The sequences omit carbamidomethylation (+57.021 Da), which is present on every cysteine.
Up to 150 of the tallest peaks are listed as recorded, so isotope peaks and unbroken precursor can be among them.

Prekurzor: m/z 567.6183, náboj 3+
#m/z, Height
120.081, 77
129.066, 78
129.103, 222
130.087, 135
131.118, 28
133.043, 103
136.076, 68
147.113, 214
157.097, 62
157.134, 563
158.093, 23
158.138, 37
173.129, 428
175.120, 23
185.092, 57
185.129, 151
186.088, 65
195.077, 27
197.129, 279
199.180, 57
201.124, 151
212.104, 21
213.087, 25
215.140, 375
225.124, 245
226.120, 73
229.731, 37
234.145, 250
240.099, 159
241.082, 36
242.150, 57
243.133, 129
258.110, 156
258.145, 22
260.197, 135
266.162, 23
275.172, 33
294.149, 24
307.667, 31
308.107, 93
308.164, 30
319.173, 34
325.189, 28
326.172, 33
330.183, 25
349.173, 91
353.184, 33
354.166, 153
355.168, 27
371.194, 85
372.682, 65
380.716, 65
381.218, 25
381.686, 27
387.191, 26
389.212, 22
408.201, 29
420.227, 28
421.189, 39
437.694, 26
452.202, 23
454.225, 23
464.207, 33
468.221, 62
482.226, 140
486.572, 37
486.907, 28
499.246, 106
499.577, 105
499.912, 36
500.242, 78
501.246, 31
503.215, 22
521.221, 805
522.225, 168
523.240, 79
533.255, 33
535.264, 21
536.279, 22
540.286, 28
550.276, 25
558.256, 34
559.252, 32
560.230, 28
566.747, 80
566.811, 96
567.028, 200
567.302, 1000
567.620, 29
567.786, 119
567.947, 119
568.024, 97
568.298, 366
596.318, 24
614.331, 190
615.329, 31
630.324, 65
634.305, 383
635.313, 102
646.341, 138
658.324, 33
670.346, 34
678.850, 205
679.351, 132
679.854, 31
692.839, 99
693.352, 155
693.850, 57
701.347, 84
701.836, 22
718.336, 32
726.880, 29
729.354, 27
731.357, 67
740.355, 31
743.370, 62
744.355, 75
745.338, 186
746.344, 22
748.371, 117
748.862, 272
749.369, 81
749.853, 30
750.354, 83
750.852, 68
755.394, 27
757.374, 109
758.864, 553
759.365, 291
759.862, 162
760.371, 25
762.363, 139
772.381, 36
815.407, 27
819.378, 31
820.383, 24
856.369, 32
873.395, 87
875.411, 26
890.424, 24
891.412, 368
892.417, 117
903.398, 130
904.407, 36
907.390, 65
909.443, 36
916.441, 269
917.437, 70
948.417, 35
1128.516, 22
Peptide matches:
1. ALCSLRQEEPQNQK - 99%
Mods: only the fixed ones
Molecular formula: C69H117N23O25S
Calculated monoisotopic mass: 1699.8312 Da
Mass error: +1.1 ppm
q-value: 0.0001
From protein: Protein PML (Pml, Q60953)
Residues: 359-372
Organism: Mus musculus
Order taken from the database: S4-E8, P10-Q11
Peak assignments: 129.103 y1-H2O; 130.087 y1-NH3; 133.043 imm C(cam); 147.113 y1; 157.134 a2; 158.138 a2 M+1; 185.129 b2; 258.145 y2-NH3; 275.172 y2; 307.667 y5++; 389.212 y3; 468.221 int(PQNQ); 535.264 b9-H2O++; 567.620 parent+++; 614.331 y5; 615.329 y5 M+1; 678.850 y11++; 679.351 y11++ M+1; 679.854 y11++ M+2; 743.370 y6; 749.853 y12-H2O++; 750.354 y12-NH3++; 750.852 y12-NH3++ M+1; 758.864 y12++; 759.365 y12++ M+1; 759.862 y12++ M+2; 815.407 y13++

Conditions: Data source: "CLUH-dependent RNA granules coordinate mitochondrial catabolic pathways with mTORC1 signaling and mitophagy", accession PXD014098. Material from Mus musculus was analysed. Sample conditions: material: primary hepatocytes; genotype: liver-specific Cluh knockout. The digest was prepared with trypsin. Instrument = Q Exactive; fragmentation = HCD.